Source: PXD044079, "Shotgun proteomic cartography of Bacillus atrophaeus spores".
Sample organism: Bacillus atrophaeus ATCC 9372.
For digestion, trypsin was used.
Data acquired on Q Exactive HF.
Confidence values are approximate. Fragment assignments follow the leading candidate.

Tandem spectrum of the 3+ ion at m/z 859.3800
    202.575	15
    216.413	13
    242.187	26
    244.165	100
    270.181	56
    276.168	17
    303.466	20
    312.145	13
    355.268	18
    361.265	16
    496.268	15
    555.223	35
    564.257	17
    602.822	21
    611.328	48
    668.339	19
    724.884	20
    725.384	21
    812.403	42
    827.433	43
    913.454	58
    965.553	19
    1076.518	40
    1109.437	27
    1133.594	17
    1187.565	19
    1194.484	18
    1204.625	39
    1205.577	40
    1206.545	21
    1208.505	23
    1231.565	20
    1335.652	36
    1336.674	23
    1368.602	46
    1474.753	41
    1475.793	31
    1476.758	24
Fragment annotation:
611.328: y5+
725.384: y6+ +N
812.403: y7+ +S
913.454: y8+ +T
1076.518: y9+ +Y
1205.577: y10+ +E
1368.602: y11+ +Y
276.168: b2+ +FK
1109.437: b8+
555.223: b8++
1208.505: b9+ +V
496.268: y4-H2O+
1187.565: y10-H2O+
Peptide: FKC(cam)EDWQDVYEYTSNPHVMK (90%)
Elemental formula: C115H162N28O36S2
Monoisotopic mass: 2575.1148 Da
Backbone bonds with an ion: 9 of 19